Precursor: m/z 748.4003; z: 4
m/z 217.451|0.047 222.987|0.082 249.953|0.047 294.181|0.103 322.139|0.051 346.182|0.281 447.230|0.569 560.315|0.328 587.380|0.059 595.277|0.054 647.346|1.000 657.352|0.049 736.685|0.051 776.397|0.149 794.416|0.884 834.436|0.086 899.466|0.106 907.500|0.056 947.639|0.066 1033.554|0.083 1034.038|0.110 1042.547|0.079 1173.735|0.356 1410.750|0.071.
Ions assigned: y3 +GNR 346.182 | y4 +T 447.230 | y5 +L 560.315 | y6 +S 647.346 | y7 +F 794.416 | y8 +L 907.500 | b9 899.466 | b14 1410.750 | b20²⁺ 1042.547 | y7-H2O 776.397 | b20-NH3²⁺ 1034.038
Peptide: KQVAGTNAEVDALLKEVSETLFSLTGNR (0.90)
Elemental formula: C129H216N36O45; Calculated monoisotopic mass: 2989.5720 Da; Precursor error: +0.0 ppm; Matched intensity: 76%; Backbone bonds with an ion: 8 of 27; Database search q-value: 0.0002; Order taken from the database: K1-E9, V10-L14, K15-T20, G26-R28

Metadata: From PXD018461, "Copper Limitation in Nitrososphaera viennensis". Source organism: Nitrososphaera viennensis EN76. Experimental condition: strain: EN76; material: cells; treatment: copper limitation (TETA chelator); time: 13 days; extract: TRIzol protein extract. Protease: trypsin. Instrument of acquisition: Q Exactive Plus. Note that fragments of known charge are reported as if singly charged.